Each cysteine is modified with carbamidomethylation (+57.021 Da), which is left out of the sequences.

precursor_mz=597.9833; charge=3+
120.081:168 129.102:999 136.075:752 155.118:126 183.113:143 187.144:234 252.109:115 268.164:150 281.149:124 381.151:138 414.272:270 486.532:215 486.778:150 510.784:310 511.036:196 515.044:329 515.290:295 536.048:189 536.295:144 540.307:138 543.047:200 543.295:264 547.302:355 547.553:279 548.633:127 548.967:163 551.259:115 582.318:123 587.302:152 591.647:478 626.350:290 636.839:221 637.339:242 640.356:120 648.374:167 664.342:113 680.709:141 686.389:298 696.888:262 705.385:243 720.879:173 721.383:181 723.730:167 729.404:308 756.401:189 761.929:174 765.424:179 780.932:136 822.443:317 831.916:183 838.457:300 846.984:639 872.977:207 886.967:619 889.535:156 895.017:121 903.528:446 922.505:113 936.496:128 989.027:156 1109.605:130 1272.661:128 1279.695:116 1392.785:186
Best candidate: KVEVNDRQGFVPAAYV - probable, 90%
Molecular formula: C81H126N22O24; Source protein: Spectrin alpha chain, non-erythrocytic 1 (SPTAN1, Q13813); Precursor neutral mass: 1790.928 Da; Order taken from the database: K1-F10, P12-A13, Y15-V16
Ions assigned:
Y immonium	136.075
b11++ isotope	637.339
b11++	636.839
b14++	756.401
b13++ isotope	721.383
b13++	720.879
F immonium	120.081
b10++	587.302
b11	1272.661
y2	281.149

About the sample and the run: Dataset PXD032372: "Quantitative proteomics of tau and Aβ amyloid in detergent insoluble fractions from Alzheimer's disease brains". Taxon: Homo sapiens. Protein digestion was performed with Lys-N. Mass spectrometer Orbitrap Eclipse, fragmentation HCD.